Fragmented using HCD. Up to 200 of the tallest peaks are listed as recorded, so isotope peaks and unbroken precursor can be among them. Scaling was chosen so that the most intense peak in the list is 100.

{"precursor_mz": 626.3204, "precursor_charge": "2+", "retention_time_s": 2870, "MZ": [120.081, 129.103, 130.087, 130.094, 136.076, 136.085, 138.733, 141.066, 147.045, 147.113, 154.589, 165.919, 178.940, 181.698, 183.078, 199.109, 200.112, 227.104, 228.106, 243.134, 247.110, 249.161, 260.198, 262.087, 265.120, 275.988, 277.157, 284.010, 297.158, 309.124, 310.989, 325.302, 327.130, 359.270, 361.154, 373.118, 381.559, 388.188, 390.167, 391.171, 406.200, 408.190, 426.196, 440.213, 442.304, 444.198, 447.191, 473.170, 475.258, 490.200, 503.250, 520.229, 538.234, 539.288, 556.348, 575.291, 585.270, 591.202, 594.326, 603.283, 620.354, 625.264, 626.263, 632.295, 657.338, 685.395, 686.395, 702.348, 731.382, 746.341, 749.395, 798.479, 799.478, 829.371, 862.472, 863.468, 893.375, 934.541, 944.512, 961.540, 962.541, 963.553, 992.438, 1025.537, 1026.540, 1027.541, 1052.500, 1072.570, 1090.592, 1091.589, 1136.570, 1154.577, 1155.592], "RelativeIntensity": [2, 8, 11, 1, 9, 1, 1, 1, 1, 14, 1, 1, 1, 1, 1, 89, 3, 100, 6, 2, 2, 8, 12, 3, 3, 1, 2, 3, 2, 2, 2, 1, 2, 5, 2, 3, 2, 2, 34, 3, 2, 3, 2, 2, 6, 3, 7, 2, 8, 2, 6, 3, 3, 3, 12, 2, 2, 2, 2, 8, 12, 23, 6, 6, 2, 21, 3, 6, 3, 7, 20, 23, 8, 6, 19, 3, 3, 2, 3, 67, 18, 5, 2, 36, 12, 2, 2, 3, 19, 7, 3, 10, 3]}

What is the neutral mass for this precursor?
Mass (neutral) 1250.626 Da, computed as (m/z − 1.00728) × 2.

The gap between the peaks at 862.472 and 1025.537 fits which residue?
The difference is 163.065, which corresponds to tyrosine (Y), residue mass 163.063.

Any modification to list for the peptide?
Yes - oxidation on M7.

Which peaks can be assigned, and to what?
147.11 = y1, 260.20 = y2, 359.27 = y3, 620.35 = y5, 749.40 = y6, 862.47 = y7, 1025.54 = y8, 1154.58 = y9, 227.10 = b2, 390.17 = b3, 503.25 = b4, 632.30 = b5, 746.34 = b6, 893.38 = b7, 992.44 = b8, 129.10 = y1-H2O, 130.09 = y1-NH3, 442.30 = y4-CH4SO, 556.35 = y5-CH4SO, 685.40 = y6-CH4SO, 731.38 = y6-H2O, 798.48 = y7-CH4SO, 961.54 = y8-CH4SO, 1136.57 = y9-H2O, 829.37 = b7-CH4SO, 199.11 = a2, 475.26 = a4, 594.33 = p-CH4SO(2+), 243.13 = internal-LE, 247.11 = internal-M(ox)V, 249.16 = internal-YL-CO, 262.09 = internal-NM(ox), 277.16 = internal-YL, 361.15 = internal-NM(ox)V, 388.19 = internal-EYL-H2O, 406.20 = internal-EYL, 490.20 = internal-ENM(ox)V, 136.08 = Y immonium, 200.11 = a2 M+1, 228.11 = b2 M+1, 391.17 = b3 M+1, 686.40 = y6-CH4SO M+1, 799.48 = y7-CH4SO M+1, 962.54 = y8-CH4SO M+1, 963.55 = y8-CH4SO M+2, 1026.54 = y8 M+1, 1027.54 = y8 M+2

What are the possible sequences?
PEYLENM(ox)VIK
Assignment confidence: 99%

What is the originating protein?
THO complex subunit 1 (THOC1, Q96FV9), residues 519 to 528.

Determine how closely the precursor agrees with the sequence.
The calculated value is m/z 626.3181, and the resulting error is +3.6 ppm.

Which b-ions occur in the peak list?
b2, b3, b4, b5, b6, b7 and b8.